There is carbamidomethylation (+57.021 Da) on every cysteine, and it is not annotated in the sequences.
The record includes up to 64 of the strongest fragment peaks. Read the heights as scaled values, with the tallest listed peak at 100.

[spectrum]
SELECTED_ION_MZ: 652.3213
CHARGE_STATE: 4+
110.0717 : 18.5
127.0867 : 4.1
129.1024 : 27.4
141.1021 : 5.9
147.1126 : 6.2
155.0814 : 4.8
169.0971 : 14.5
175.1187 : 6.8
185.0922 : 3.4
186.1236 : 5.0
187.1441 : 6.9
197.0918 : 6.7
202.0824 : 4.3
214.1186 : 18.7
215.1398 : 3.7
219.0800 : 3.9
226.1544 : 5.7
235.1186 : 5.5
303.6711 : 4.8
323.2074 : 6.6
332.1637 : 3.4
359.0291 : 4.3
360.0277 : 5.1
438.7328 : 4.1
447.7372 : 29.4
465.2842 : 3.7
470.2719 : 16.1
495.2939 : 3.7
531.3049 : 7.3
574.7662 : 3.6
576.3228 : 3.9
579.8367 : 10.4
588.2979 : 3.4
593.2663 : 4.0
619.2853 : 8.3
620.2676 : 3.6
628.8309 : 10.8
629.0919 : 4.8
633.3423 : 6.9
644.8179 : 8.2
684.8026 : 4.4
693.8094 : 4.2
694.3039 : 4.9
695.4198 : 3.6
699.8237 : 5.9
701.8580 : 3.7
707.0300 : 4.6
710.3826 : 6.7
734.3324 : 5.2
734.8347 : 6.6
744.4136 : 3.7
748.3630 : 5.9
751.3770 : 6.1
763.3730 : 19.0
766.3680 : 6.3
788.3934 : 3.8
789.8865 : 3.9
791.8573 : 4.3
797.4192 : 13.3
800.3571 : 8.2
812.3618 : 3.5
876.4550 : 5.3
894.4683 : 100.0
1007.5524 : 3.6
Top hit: not identified

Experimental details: The sample under study is from Homo sapiens. The sample: material: cultured cells (cell line). Instrument | Q Exactive HF.